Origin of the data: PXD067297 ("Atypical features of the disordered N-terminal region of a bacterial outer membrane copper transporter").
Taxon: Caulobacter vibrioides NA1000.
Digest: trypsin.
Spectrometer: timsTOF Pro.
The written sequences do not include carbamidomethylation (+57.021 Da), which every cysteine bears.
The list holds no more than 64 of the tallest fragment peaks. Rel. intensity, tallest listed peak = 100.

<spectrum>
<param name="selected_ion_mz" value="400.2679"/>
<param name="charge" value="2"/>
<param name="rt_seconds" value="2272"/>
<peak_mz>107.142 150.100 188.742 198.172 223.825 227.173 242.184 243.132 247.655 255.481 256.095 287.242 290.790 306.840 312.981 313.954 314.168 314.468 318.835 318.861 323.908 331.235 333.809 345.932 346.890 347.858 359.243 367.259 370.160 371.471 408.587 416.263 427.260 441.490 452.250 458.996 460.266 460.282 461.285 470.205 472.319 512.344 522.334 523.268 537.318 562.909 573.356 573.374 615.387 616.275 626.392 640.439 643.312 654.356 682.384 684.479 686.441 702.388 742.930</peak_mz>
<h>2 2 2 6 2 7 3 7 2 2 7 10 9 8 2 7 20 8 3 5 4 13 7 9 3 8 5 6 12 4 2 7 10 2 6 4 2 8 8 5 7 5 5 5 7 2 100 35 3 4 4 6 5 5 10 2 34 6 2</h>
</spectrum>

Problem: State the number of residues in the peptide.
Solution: It has 7 residues.

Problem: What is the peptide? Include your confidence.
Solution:
#1 LLLEALK - good

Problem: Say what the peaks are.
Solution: 227.173 [b2], 242.184 [y2-H2O], 314.168 [int(LEA)], 331.235 [y3], 460.282 [y4], 522.334 [b5-H2O], 573.356 [y5], 686.441 [y6]

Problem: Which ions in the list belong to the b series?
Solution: b2.